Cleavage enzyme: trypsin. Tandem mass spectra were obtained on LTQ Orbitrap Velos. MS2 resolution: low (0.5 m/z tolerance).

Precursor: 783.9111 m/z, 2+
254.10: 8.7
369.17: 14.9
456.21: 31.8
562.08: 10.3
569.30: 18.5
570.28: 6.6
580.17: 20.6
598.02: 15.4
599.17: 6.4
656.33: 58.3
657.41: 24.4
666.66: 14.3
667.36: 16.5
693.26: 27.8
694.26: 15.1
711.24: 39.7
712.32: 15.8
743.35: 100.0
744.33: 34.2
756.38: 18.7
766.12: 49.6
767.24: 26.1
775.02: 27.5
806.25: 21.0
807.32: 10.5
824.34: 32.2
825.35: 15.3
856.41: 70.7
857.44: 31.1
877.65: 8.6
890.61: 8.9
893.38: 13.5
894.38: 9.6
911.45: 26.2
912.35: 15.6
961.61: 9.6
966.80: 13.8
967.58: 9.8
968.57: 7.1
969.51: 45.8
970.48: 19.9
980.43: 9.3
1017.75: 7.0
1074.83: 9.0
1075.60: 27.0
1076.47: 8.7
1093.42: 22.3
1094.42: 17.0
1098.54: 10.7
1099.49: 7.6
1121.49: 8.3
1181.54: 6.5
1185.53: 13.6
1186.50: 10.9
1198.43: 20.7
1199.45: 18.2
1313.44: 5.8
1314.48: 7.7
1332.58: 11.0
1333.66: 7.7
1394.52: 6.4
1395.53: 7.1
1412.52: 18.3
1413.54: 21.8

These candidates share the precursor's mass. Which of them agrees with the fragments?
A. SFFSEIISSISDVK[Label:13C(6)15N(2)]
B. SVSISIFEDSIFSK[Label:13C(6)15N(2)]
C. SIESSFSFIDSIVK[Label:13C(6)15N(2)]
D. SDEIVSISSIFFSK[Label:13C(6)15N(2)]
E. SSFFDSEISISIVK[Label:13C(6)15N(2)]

Answer: A, SFFSEIISSISDVK[Label:13C(6)15N(2)]. Count of matched b and y ions: 19 for A, 3 for B, 4 for C, 3 for D and 5 for E.

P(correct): 99%
Ions assigned: 254.10 y2, 369.17 y3, 456.21 y4, 569.30 y5, 580.17 b5-H2O, 656.33 y6, 657.41 y6 13C, 693.26 b6-H2O, 694.26 b6-H2O 13C, 711.24 b6, 712.32 b6 13C, 743.35 y7, 744.33 y7 13C, 775.02 parent-H2O 2+, 824.34 b7, 825.35 b7 13C, 856.41 y8, 857.44 y8 13C, 893.38 b8-H2O, 894.38 b8-H2O 13C, 911.45 b8, 912.35 b8 13C, 969.51 y9, 970.48 y9 13C, 980.43 b9-H2O, 1093.42 b10-H2O, 1094.42 b10-H2O 13C, 1098.54 y10, 1099.49 y10 13C, 1181.54 b11-NH3, 1185.53 y11, 1186.50 y11 13C, 1198.43 b11, 1199.45 b11 13C, 1313.44 b12, 1332.58 y12, 1333.66 y12 13C, 1394.52 b13-H2O, 1395.53 b13-NH3, 1412.52 b13